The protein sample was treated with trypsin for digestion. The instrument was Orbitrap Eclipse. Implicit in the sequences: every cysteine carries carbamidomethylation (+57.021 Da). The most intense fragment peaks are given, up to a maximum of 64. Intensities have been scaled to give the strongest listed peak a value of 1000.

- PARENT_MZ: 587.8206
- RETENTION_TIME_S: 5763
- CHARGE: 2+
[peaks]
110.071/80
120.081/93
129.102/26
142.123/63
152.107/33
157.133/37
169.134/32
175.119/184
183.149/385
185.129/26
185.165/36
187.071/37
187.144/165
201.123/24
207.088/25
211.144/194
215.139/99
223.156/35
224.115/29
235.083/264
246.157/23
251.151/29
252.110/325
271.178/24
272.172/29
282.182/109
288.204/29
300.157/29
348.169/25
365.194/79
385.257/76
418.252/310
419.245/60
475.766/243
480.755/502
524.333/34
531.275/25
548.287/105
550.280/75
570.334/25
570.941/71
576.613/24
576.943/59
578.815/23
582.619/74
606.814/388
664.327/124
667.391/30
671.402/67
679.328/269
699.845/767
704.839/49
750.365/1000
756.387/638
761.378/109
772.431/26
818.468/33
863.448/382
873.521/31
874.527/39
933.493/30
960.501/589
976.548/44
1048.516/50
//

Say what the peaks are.
m/z 175.119: y1 +R
m/z 288.204: y2 +L
m/z 419.245: y3 +M
m/z 548.287: y4 +E
m/z 679.328: y5 +M
m/z 750.365: y6 +A
m/z 863.448: y7 +L
m/z 960.501: y8 +P
m/z 480.755: y8++
m/z 531.275: y9++ +T
m/z 215.139: b2 +LT
m/z 271.178: y2-NH3
m/z 187.144: a2
m/z 578.815: p-H2O++
m/z 157.133: int. LA-CO
m/z 183.149: int. PL-CO
m/z 185.129: int. LA
m/z 211.144: int. PL
m/z 282.182: int. PLA

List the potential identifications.
LTPLAMEMLR
Certainty: 99%

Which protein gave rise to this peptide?
DNA gyrase subunit A (gyrA, P9WG47), residues 134 to 143.

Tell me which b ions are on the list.
b2.